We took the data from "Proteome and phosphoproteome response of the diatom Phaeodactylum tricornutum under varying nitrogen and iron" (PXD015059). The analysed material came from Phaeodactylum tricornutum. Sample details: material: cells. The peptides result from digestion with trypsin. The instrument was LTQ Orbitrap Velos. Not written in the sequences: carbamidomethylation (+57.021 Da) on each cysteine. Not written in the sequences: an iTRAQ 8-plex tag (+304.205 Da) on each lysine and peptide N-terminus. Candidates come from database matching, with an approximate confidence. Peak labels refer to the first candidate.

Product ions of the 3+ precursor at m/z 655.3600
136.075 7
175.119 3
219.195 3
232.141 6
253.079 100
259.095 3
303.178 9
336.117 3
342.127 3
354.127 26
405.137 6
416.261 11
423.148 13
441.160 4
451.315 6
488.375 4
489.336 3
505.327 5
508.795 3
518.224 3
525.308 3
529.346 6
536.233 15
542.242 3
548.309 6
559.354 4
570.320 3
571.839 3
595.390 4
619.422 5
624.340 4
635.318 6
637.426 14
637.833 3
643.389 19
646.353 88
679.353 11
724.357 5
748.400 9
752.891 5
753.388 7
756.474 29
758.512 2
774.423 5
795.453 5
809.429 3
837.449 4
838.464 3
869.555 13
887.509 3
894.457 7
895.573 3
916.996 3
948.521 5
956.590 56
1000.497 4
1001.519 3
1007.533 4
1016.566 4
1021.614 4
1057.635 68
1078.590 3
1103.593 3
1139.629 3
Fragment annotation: 175.119 y1 | 635.318 y5 | 748.400 y6 | 948.521 y8 | 505.327 b2 | 774.423 b5 | 887.509 b6 | 1016.566 b7 | 1103.593 b8
Rank 1: SLPGDLESLLM(ox)EALR (prob. 0.90)
Molecular formula: C78[13C]7H146N21[15N]O28S
Theoretical neutral mass: 1963.0603 Da
Precursor error: -1.1 ppm
Bond coverage: 8 of 14
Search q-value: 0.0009
Protein match: tRNA ligase phosphodiesterase domain-containing protein (PTTT1_LOCUS7939, A0A8J9SX34)
Residues: 474-488
Organism: Phaeodactylum tricornutum
Measured neutral mass: 1963.058 Da